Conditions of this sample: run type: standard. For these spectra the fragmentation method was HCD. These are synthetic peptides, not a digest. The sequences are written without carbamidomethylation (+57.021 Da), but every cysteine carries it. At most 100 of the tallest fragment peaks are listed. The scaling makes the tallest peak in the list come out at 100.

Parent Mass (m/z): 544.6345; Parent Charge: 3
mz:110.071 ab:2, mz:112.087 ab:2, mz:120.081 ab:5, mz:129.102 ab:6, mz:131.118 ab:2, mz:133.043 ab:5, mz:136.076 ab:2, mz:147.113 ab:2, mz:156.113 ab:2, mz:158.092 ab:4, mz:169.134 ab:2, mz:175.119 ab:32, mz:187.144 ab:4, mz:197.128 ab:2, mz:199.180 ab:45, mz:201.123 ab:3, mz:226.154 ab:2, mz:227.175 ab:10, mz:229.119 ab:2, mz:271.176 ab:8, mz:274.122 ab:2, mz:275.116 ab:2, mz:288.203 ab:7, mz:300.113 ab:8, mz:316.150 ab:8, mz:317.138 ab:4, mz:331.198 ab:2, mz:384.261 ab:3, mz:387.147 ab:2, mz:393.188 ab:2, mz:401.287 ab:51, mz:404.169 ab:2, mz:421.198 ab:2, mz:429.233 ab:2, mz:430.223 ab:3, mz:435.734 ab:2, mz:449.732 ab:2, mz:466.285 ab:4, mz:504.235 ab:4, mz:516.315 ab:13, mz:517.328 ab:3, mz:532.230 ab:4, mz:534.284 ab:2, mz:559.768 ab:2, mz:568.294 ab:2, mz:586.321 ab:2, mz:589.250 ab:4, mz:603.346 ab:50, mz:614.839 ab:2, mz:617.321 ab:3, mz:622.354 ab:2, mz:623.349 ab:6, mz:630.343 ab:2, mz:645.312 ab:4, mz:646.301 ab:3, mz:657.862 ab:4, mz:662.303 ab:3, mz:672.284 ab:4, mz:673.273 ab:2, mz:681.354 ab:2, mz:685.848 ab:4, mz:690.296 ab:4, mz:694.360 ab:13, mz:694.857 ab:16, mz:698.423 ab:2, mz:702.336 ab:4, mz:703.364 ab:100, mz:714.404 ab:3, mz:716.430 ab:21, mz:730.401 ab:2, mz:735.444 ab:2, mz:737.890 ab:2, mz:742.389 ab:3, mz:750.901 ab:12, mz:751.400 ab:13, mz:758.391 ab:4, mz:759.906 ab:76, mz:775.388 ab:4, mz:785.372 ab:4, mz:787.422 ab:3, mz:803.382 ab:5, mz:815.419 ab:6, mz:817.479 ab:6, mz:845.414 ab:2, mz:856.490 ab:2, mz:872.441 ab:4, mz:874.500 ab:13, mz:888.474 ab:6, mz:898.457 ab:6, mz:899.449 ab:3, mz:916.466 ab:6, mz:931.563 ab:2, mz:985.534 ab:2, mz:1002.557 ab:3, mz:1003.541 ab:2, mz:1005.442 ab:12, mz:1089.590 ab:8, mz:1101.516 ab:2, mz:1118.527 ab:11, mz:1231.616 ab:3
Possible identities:
  ILCRSQGTLSDLLR: confident, 99%
Bonds covered: 13 of 13
Assignments:
175.119: y1
288.203: y2
401.287: y3
516.315: y4
603.346: y5
716.430: y6
817.479: y7
874.500: y8
1002.557: y9
1089.590: y10
623.349: y11++
703.364: y12++
759.906: y13++
227.175: b2
630.343: b5
758.391: b6
815.419: b7
916.466: b8
1231.616: b11
158.092: y1-NH3
271.176: y2-NH3
384.261: y3-NH3
586.321: y5-NH3
698.423: y6-H2O
856.490: y8-H2O
985.534: y9-NH3
614.839: y11-NH3++
694.360: y12-H2O++
694.857: y12-NH3++
750.901: y13-H2O++
751.400: y13-NH3++
898.457: b8-H2O
449.732: b8-H2O++
199.180: a2
730.401: a6
787.422: a7
888.474: a8
201.123: int LS
229.119: int DL
274.122: int LC
316.150: int LSD
317.138: int CR
404.169: int CRS
429.233: int LSDL
430.223: int LCR
532.230: int CRSQ
112.087: imm R-NH3
133.043: imm C(cam)